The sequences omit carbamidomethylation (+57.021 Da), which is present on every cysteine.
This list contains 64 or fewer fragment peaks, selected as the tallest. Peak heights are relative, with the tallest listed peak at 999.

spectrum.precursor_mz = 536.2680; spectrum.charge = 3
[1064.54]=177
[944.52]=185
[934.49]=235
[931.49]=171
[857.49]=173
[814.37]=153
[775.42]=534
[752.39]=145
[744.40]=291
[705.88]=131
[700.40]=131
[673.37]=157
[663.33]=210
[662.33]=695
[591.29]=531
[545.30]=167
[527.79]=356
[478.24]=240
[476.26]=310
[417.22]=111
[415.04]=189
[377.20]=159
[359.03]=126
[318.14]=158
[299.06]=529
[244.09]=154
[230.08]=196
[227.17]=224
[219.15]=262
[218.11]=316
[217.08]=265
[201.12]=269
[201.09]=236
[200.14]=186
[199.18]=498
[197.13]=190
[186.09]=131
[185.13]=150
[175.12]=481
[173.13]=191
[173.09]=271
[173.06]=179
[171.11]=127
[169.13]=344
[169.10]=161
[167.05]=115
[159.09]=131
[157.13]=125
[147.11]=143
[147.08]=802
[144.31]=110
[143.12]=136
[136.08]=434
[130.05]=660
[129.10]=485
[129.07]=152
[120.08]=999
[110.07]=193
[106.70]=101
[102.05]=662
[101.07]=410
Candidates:
* GDATAPYGVIADVMAR (prob. 0.99)
Modifications: none
Chemical formula: C69H111N19O23S
Theoretical neutral mass: 1605.7821 Da
Error: +0.0 ppm
Matched intensity: 23%
Bond coverage: 9 of 15
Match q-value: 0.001
Precursor neutral mass: 1605.782 Da
Order not shown by the fragments: G1-D2, T4-Y7, G8-V9, M14-A15
What each peak is: 662.33 [y6], 775.42 [y7], 591.29 [y5], 175.12 [y1], 136.08 [Y immonium], 476.26 [y4], 173.06 [b2], 931.49 [y9], 377.20 [y3], 244.09 [b3], 814.37 [b9-H2O], 417.22 [internal-PYGV]

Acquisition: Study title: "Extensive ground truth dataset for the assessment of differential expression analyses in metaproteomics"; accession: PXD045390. Protein digestion was performed with trypsin. The peptide ions were fragmented by HCD; the mass spectrometer was Orbitrap Exploris 480.